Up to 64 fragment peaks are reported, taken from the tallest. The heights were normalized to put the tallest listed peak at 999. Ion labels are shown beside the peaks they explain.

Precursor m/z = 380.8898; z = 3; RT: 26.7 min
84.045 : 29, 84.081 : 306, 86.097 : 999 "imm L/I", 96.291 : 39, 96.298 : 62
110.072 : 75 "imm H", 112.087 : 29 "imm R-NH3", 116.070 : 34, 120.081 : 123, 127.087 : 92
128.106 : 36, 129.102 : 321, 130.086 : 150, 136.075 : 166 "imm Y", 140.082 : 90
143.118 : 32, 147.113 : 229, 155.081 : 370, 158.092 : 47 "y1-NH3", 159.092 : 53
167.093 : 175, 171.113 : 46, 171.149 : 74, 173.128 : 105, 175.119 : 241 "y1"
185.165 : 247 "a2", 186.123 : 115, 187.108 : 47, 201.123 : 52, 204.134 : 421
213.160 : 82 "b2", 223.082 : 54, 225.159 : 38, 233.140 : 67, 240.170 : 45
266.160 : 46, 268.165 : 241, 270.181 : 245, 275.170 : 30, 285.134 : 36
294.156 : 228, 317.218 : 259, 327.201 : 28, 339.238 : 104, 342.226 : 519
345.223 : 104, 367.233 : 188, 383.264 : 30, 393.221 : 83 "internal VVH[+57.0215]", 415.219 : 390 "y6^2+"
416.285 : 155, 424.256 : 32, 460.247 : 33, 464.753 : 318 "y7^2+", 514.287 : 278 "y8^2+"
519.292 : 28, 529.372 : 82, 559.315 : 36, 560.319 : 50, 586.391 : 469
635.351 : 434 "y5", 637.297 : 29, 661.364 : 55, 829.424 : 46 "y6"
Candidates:
1) LVVH[+57.0215]PYTVR, 0.90
Mods: carbamidomethylation on H4; Elemental formula: C53H85N15O13; Explained intensity: 36%; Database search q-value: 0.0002

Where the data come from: Taxon: Escherichia coli. Peptides were produced with trypsin as the protease. Tandem mass spectra were obtained on Q Exactive by means of HCD fragmentation.